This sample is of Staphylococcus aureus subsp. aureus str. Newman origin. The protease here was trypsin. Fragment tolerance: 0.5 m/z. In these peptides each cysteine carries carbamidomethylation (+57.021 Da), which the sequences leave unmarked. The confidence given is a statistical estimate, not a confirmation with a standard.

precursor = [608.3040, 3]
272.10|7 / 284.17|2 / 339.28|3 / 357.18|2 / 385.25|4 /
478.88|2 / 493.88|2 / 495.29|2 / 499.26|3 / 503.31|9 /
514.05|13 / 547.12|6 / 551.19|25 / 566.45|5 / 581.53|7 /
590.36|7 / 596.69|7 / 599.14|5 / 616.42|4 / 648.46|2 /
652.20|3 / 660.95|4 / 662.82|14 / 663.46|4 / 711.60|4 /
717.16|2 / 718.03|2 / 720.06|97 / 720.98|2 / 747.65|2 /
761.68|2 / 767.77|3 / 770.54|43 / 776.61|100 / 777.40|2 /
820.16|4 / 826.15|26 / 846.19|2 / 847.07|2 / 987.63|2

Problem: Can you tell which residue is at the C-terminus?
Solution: Lysine, written K.

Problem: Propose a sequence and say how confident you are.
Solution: GDVINYNGKDMILNEK (prob. 0.99)

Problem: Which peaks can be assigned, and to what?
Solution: 272.10 (b3), 385.25 (b4), 499.26 (b5), 503.31 (y4), 551.19 (y14³⁺), 581.53 (y10²⁺), 616.42 (y5), 660.95 (b12²⁺), 662.82 (y11²⁺), 720.06 (y12²⁺), 776.61 (y13²⁺), 826.15 (y14²⁺)